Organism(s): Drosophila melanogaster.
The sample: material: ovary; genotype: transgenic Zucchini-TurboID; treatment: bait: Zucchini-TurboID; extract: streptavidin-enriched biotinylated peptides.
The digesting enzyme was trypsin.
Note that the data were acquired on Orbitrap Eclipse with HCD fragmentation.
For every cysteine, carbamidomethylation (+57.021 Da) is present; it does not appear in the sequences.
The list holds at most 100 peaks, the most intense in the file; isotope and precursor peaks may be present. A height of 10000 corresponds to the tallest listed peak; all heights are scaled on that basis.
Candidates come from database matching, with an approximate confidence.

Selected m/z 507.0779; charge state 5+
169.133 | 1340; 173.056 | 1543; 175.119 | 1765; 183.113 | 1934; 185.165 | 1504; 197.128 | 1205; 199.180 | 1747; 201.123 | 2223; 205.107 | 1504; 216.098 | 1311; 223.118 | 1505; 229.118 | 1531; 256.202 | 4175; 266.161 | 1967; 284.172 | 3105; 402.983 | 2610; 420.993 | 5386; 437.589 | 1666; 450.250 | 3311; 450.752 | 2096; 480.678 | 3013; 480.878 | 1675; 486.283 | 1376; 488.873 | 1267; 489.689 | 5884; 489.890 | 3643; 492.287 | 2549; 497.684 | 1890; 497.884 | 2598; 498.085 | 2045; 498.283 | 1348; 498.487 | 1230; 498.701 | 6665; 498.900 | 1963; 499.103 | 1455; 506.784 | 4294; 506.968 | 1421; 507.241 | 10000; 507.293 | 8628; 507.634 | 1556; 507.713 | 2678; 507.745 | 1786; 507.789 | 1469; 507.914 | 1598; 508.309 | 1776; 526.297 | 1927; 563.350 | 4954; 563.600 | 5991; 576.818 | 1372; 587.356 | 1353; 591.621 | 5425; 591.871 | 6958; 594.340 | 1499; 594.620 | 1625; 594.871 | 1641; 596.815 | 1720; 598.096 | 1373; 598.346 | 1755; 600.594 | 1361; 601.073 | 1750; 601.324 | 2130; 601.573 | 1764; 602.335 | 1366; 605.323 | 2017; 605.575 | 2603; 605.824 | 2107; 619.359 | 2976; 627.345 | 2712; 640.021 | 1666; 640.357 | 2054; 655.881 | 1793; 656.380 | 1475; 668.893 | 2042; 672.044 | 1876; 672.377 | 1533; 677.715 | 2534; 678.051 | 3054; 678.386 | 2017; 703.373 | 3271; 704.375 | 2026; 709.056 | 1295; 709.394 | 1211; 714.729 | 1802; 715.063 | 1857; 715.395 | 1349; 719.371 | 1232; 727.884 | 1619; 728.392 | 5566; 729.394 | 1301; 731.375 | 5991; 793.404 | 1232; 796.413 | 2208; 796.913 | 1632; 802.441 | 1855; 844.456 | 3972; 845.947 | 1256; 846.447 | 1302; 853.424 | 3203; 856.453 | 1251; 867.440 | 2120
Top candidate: LDGSQLVKVHLDKNQQTTIEHK - 99%
PTMs: none; Theoretical neutral mass: 2530.3503 Da; Neutral mass: 2530.353 Da; Order taken from the database: L1-D2, G3-Q5, V7-K8, L11-Q15, I19-E20, H21-K22
Assigned peaks:
y(2) 284.17
y(4) 526.30
y(5) 627.35
y(6) 728.39
y(7) 856.45
y(12)^2 727.88
y(13)^2 796.41
y(14)^2 845.95
y(16)^3 640.02
y(17)^3 677.72
b(2) 229.12
y(2)-18 266.16
y(12)-17^2 719.37
a(2) 201.12
prec^3 844.46
y(16)^3 13C 640.36
y(17)^3 13C 678.05
y(17)^3 13C2 678.39
y(6) 13C 729.39
y(13)^2 13C 796.91
y(14)^2 13C 846.45